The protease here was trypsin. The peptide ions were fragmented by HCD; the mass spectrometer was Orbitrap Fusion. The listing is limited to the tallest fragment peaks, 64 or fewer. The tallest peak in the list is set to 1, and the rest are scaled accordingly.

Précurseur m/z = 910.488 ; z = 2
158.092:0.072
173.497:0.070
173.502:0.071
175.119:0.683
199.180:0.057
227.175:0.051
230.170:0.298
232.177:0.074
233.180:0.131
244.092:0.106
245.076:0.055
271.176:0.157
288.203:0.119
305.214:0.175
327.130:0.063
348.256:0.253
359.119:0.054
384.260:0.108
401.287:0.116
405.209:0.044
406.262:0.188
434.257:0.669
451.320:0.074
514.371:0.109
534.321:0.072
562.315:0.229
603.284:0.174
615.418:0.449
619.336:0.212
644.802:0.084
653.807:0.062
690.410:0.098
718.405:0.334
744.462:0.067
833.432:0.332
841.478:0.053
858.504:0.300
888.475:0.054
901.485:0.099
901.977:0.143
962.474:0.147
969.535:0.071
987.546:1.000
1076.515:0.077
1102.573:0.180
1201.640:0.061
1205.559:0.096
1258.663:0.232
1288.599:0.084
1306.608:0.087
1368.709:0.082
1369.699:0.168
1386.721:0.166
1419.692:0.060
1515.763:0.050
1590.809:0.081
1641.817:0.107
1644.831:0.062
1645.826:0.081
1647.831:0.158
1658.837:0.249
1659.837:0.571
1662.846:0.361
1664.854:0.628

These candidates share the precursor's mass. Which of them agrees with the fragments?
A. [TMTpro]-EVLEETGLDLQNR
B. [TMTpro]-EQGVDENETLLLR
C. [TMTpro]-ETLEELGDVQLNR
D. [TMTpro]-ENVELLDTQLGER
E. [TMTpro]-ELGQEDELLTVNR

Option: B; peptide: [TMTpro]-EQGVDENETLLLR. Matched b and y fragment ions: 3 for A, 22 for B, 3 for C, 3 for D and 3 for E.

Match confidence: confident, 99%
Fragment assignments:
m/z 175.12: y1+
m/z 288.20: y2+
m/z 401.29: y3+
m/z 514.37: y4+
m/z 615.42: y5+
m/z 744.46: y6+
m/z 858.50: y7+
m/z 987.55: y8+
m/z 1102.57: y9+
m/z 1201.64: y10+
m/z 1258.66: y11+
m/z 1386.72: y12+
m/z 434.26: b1+
m/z 562.32: b2+
m/z 619.34: b3+
m/z 718.41: b4+
m/z 833.43: b5+
m/z 962.47: b6+
m/z 1076.52: b7+
m/z 1205.56: b8+
m/z 1306.61: b9+
m/z 1419.69: b10+
m/z 158.09: y1-NH3+
m/z 271.18: y2-NH3+
m/z 384.26: y3-NH3+
m/z 841.48: y7-NH3+
m/z 969.54: y8-H2O+
m/z 1368.71: y12-H2O+
m/z 1369.70: y12-NH3+
m/z 1288.60: b9-H2O+
m/z 406.26: a1+
m/z 534.32: a2+
m/z 690.41: a4+
m/z 901.49: prec-H2O++
m/z 901.98: prec-NH3++
m/z 199.18: internal LL-CO
m/z 227.18: internal LL
m/z 244.09: internal EN
m/z 245.08: internal DE
m/z 359.12: internal DEN
m/z 305.21: tag ion